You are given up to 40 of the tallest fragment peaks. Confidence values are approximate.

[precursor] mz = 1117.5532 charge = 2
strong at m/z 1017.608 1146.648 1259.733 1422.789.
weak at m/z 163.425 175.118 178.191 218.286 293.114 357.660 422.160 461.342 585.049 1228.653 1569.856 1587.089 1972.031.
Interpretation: YEEENFYLEPYLKEVIR [99%]
Chemical formula: C105H152N22O32 | Monoisotopic mass: 2233.0943 Da | Mass error: -1.1 ppm | Matched intensity: 75% | Bond coverage: 8 of 16 | Protein match: Cytochrome b-c1 complex subunit 7 (UQCRB, P14927) | Position in protein: 84-100 | Neutral mass: 2233.092 Da | Residues the ladder does not order: Y1-E2, E4-N5, P10-I16
Assigned peaks:
175.118  y1
293.114  b2
422.160  b3
1017.608  y8
1146.648  y9
1259.733  y10
1422.789  y11
1569.856  y12

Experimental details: Material from Homo sapiens was analysed. Sample details: material: retinal pigment epithelium, organelle-enriched fraction; clinical group: no AMD (Minnesota Grading System stage 1). The protease here was trypsin. MS/MS acquired on Orbitrap Fusion Lumos.